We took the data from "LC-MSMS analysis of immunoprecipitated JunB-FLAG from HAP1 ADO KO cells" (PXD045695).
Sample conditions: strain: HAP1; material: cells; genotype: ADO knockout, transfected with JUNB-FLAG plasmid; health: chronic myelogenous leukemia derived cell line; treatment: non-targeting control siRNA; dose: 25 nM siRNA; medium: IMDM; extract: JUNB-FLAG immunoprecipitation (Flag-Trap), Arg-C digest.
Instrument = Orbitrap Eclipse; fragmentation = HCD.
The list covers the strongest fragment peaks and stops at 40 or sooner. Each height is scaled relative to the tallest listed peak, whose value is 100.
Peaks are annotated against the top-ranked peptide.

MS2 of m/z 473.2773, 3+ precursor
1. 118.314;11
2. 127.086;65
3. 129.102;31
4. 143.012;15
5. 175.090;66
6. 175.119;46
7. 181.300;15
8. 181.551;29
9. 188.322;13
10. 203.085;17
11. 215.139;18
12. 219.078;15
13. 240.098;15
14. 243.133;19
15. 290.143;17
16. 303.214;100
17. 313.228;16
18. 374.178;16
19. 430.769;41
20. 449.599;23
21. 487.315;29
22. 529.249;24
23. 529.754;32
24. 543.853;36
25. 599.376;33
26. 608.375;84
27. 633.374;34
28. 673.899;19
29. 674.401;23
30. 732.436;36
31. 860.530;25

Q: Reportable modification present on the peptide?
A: Nope.

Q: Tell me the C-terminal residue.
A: Arginine, symbol R.

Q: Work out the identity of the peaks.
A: 175.119 y1; 303.214 y2; 633.374 y5; 732.436 y6; 860.530 y7; 430.769 y7^2+; 487.315 y8^2+; 543.853 y9^2+; 608.375 y10^2+; 673.899 y11^2+; 449.599 y11^3+; 203.085 b2; 599.376 y10-H2O^2+; 175.090 a2; 215.139 internal EL-CO; 243.133 internal EL; 674.401 y11^2+ M+1

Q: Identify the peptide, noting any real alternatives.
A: AMELLKVSKDKR (0.99)